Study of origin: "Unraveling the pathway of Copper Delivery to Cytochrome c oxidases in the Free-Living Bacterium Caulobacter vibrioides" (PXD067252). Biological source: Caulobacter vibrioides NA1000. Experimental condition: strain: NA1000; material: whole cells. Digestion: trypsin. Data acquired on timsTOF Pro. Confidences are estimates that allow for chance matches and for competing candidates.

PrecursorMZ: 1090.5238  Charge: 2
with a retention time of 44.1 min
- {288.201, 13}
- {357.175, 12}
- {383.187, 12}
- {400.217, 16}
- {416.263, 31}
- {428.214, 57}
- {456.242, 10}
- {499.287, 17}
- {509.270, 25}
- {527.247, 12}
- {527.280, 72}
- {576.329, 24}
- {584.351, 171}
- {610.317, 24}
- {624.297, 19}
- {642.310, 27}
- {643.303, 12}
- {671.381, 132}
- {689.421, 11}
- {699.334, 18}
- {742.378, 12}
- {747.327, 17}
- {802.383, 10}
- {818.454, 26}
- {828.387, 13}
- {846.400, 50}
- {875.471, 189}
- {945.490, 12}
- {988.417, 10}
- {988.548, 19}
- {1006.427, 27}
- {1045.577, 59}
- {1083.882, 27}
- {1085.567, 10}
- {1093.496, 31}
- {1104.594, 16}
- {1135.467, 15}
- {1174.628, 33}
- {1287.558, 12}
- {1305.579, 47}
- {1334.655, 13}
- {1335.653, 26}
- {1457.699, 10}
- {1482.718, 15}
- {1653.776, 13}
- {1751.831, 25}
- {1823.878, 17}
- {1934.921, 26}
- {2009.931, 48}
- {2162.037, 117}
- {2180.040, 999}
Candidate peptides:
* GLADAVDGFC(+57.02)EGIGFSPAQIR | 99%
Modifications: carbamidomethylation on C10 | Chemical formula: C95H146N26O31S | Mass error: -1.7 ppm | Matched intensity: 83% | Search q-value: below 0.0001 | From protein: Imidazolonepropionase (hutI, B8H2S2) | Position in protein: 204-224 | Organism: Caulobacter vibrioides | Precursor neutral mass: 2179.033 Da | Order not shown by the fragments: G1-L2, A3-D4, P17-A18, I20-R21
What each peak is: y2 +IR (288.201), y3 +Q (416.263), y5 +PA (584.351), y6 +S (671.381), y7 +F (818.454), y8 +G (875.471), y9 +I (988.548), y10 +G (1045.577), y11 +E (1174.628), y12 +C(+57.02) (1334.655), y15 +DGF (1653.776), y17 +AV (1823.878), y19 +AD (2009.931), b4 (357.175), b5 +A (428.214), b6 +V (527.280), b7 +D (642.310), b8 +G (699.334), b9 +F (846.400), b10 +C(+57.02) (1006.427), b11 +E (1135.467), b13 +GI (1305.579), b6-H2O (509.270), b7-H2O (624.297), b9-H2O (828.387), b10-H2O (988.417), b13-H2O (1287.558), a5 (400.217), a6 (499.287), parent (2180.040)